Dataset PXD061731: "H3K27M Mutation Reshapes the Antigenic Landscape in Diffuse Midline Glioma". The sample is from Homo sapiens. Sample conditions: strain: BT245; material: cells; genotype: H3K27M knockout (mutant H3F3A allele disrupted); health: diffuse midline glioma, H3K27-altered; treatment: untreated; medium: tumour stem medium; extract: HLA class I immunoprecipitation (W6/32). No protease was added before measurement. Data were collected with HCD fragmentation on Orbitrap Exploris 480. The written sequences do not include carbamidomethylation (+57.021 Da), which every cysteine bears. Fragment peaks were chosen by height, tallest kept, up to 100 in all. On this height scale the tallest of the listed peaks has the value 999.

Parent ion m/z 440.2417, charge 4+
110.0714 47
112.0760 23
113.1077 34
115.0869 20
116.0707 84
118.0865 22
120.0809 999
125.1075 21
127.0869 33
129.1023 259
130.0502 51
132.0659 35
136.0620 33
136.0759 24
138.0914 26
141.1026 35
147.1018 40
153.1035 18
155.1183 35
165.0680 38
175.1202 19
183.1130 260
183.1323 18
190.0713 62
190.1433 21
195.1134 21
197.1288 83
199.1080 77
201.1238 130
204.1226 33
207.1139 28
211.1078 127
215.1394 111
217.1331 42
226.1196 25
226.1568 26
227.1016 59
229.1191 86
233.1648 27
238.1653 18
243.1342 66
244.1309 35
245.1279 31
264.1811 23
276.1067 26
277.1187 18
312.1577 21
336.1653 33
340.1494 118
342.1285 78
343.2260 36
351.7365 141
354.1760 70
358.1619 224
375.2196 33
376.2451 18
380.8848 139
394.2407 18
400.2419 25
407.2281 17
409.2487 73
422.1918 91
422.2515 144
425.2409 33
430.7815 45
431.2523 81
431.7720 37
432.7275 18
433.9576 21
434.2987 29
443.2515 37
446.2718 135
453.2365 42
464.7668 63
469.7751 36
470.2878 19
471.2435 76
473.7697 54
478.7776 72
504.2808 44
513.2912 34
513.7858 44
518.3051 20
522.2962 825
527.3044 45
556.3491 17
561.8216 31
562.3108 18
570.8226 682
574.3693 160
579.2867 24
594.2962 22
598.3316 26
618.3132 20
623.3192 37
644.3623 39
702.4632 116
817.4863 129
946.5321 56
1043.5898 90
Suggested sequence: EVEIFPPEDKKAIRS (0.99)
Modified residues: none
Formula: C79H128N20O25
Monoisotopic mass: 1756.9359 Da
Precursor error: +1.0 ppm
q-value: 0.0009
Protein: NADH dehydrogenase [ubiquinone] 1 alpha subcomplex assembly factor 4 (NDUFAF4, Q9P032)
Protein positions: 160-174
Neutral mass: 1756.938 Da
Order not fixed by the main ion series: E1-V2, A12-S15
Ions assigned: F immonium 120.0809 | int PP 195.1134 | int PE-CO 199.1080 | a2 201.1238 | b2-H2O 211.1078 | int EI-CO 215.1394 | int PE 227.1016 | b2 229.1191 | int EI 243.1342 | int DK 244.1309 | y2-NH3 245.1279 | b3-H2O 340.1494 | int PED 342.1285 | y6-NH3++ 343.2260 | y6++ 351.7365 | b3 358.1619 | y10+++ 380.8848 | y7-H2O++ 400.2419 | y7++ 409.2487 | a4 443.2515 | y4 446.2718 | b4-H2O 453.2365 | y8-H2O++ 464.7668 | b4 471.2435 | y8++ 473.7697 | y9-H2O++ 513.2912 | y9-NH3++ 513.7858 | y9++ 522.2962 | y10-H2O++ 561.8216 | y10-NH3++ 562.3108 | y10++ 570.8226 | y5 574.3693 | b5 618.3132 | y11++ 644.3623 | y6 702.4632 | y7 817.4863 | y8 946.5321 | y9 1043.5898